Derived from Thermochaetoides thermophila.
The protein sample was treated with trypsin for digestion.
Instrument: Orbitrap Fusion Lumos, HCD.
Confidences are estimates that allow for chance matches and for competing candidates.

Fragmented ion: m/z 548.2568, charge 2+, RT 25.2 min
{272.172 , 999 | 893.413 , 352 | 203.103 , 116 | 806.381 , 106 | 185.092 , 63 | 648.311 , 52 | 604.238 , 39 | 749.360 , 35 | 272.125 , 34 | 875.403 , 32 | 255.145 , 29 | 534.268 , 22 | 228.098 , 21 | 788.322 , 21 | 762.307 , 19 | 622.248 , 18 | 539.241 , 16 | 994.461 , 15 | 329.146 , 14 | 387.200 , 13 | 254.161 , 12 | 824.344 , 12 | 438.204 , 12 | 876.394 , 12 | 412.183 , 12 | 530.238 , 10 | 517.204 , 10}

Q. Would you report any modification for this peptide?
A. None to report.

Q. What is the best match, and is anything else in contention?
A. {"TTSGTNFDPR": 0.99}

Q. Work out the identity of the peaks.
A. 272.172 -> y2 | 893.413 -> y8 | 203.103 -> b2 | 806.381 -> y7 | 185.092 -> b2-18 | 648.311 -> y5 | 749.360 -> y6 | 272.125 -> b3-18 | 875.403 -> y8-18 | 255.145 -> y2-17 | 534.268 -> y4 | 994.461 -> y9 | 329.146 -> b4-18 | 387.200 -> y3 | 254.161 -> y2-18 | 824.344 -> b8 | 438.204 -> y8-18^2+ | 876.394 -> y8-17

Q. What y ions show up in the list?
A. y2, y3, y4, y5, y6, y7, y8 and y9.

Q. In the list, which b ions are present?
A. b2 and b8.

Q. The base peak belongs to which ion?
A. You are looking at y2 at m/z 272.172, which corresponds to the last 2 residues (PR), charge 1+.